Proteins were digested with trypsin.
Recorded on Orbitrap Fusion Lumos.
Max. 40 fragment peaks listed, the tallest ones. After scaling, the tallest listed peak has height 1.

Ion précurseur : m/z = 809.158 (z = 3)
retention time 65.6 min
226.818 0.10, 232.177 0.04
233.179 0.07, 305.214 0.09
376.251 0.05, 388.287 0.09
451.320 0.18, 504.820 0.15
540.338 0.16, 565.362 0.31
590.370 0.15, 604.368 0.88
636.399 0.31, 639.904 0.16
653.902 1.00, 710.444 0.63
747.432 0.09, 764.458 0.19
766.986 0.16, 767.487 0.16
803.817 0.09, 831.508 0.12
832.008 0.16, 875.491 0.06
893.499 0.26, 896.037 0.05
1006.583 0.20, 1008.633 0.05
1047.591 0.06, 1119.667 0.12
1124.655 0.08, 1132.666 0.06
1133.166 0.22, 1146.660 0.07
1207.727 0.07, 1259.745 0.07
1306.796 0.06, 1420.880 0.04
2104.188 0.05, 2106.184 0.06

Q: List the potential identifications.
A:
  [TMTpro]-AK[TMTpro]AEAQVIIEQANK[TMTpro]: 0.99

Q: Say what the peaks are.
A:
- whole tag, 305.214
- b1, 376.251
- y1, 451.320
- b4^2, 504.820
- b5^2, 540.338
- y2, 565.362
- b6^2, 604.368
- y3, 636.399
- b7^2, 653.902
- b8^2, 710.444
- y4-17, 747.432
- y4, 764.458
- b9^2, 766.986
- b9^2 isotope, 767.487
- b10^2, 831.508
- b10^2 isotope, 832.008
- y5-18, 875.491
- y5, 893.499
- y6, 1006.583
- b4, 1008.633
- y7, 1119.667
- b6, 1207.727
- b7, 1306.796

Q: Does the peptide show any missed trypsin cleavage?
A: Yes: after K2 (1 in all).

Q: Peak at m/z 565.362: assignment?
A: mz=565.362; ion=y2; description=the last 2 residues (NK), charge 1+

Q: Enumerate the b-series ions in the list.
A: b1, b4, b5, b6, b7, b8, b9 and b10.

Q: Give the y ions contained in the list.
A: y1, y2, y3, y4, y5, y6 and y7.